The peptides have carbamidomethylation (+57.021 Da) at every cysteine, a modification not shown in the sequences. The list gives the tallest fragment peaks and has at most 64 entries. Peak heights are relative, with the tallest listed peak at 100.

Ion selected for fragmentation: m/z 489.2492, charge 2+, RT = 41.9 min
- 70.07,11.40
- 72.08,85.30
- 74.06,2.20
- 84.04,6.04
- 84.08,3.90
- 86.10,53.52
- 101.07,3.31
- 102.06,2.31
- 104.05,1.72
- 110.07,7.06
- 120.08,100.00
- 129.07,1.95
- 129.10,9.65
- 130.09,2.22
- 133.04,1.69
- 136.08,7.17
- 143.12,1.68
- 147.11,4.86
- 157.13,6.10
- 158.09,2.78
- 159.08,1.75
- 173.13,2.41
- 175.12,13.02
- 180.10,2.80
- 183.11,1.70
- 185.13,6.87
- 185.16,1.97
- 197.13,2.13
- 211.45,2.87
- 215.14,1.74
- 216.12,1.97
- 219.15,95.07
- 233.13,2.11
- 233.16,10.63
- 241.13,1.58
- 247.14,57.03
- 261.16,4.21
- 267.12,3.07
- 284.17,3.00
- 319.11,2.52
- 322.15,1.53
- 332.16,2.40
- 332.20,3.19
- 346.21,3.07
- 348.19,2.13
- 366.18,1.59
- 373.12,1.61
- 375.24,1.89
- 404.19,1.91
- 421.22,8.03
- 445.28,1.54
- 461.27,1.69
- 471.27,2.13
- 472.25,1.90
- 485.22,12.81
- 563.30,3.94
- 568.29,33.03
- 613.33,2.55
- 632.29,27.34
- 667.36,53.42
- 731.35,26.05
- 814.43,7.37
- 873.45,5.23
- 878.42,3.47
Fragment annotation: immonium V (72.08) | immonium M (104.05) | immonium F (120.08) | immonium Y (136.08) | y1-NH3 (158.09) | y1 (175.12) | a2 (219.15) | b2 (247.14) | y2 (322.15) | b3 (346.21) | y5^2 (366.18) | y3-CH4SO (421.22) | y3 (485.22) | y4-CH4SO (568.29) | y4 (632.29) | y5-CH4SO (667.36) | y5 (731.35) | y6-CH4SO (814.43) | y6 (878.42)
Assignment: VFVFYM[Oxidation]R (0.99)
Modifications: oxidation on M6
Formula: C48H68N10O10S
Monoisotopic mass: 976.4841 Da
Precursor error: -0.2 ppm
Precursor neutral mass: 976.484 Da
Residues the ladder does not order: none
Probably mixed in: FLALM[Oxidation]PYTDLHK (3+, m/z 488.92): y1 (147.11) | b2 (261.16) | y2 (284.17) | b3 (332.20) | b4 (445.28) | y5 (613.33) | y7 (873.45)

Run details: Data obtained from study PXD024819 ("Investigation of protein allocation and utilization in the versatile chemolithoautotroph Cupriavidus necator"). The sample originates from Cupriavidus necator H16. Experimental condition: strain: H16 (DSM 428); genome: GCA_000009285.2; material: whole cells; setting: chemostat steady state; medium: minimal medium, ammonium limitation (fructose carbon source); dilution rate: 0.25 per hour. Protein cleavage by trypsin. Spectra were acquired by HCD fragmentation; the instrument was Q Exactive HF.